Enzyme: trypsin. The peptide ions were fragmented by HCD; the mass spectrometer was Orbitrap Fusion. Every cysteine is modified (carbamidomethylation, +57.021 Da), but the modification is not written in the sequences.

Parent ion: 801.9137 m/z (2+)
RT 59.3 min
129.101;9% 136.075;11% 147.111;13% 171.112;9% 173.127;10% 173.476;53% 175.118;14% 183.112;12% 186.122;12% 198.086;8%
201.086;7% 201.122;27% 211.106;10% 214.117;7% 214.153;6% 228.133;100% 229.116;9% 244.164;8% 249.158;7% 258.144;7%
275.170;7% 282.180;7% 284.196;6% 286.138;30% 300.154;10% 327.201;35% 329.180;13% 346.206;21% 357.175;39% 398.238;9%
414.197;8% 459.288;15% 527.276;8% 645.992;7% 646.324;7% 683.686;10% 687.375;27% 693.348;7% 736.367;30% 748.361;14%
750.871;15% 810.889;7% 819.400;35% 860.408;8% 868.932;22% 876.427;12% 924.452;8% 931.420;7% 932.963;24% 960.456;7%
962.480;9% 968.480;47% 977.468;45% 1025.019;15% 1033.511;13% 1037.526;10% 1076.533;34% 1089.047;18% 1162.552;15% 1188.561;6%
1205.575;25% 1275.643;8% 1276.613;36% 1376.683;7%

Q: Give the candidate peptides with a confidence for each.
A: LNVAEVTQCEIAQK (confidence 99%)

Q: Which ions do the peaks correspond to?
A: 228.133 -> b2, 977.468 -> y8, 1276.613 -> y11, 327.201 -> b3, 1076.533 -> y9, 736.367 -> y13-18(2+), 201.122 -> VT internal, 1205.575 -> y10, 346.206 -> y3, 459.288 -> y4, 748.361 -> y6, 147.111 -> y1, 329.180 -> y3-17, 183.112 -> VT-18 internal, 186.122 -> NV-28 internal, 876.427 -> y7, 300.154 -> VAE internal, 211.106 -> b2-17, 173.127 -> VT-28 internal, 129.101 -> y1-18, 171.112 -> VA internal, 398.238 -> b4, 229.116 -> EV internal, 527.276 -> b5, 414.197 -> NVAE internal, 275.170 -> y2, 214.117 -> NV internal, 201.086 -> AE internal, 258.144 -> y2-17, 1188.561 -> y10-17

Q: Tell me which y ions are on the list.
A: y1, y2, y3, y4, y6, y7, y8, y9, y10 and y11.

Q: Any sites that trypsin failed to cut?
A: No missed cleavages.

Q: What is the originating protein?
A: Alpha-parvin (H4Q32_000995, A0ABQ8MH61), residues 136 to 149; number of other genes with the same peptide: 1.